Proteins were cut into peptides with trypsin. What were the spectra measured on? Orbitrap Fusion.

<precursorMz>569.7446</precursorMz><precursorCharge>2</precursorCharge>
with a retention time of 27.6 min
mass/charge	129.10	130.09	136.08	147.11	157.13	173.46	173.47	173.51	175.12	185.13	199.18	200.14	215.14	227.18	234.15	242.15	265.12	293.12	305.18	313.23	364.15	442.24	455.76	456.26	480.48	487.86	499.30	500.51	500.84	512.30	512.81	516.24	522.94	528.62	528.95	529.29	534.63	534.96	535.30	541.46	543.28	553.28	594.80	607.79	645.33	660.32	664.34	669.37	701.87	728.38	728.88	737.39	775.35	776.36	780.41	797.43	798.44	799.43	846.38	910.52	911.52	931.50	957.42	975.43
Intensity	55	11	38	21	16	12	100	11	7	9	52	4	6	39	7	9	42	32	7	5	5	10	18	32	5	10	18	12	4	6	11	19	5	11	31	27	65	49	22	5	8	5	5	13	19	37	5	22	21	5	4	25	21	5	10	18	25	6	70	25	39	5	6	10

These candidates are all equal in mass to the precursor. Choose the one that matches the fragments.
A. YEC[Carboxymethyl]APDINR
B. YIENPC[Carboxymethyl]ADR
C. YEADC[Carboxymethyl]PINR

Option C, YEADC[Carboxymethyl]PINR. Matches (b and y ions) = 4 for A, 2 for B and 8 for C.

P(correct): 99%
Peak assignments: 175.12 [y1] | 499.30 [y4] | 660.32 [y5] | 775.35 [y6] | 846.38 [y7] | 975.43 [y8] | 293.12 [b2] | 364.15 [b3] | 957.42 [y8-H2O] | 265.12 [a2] | 136.08 [immonium Y]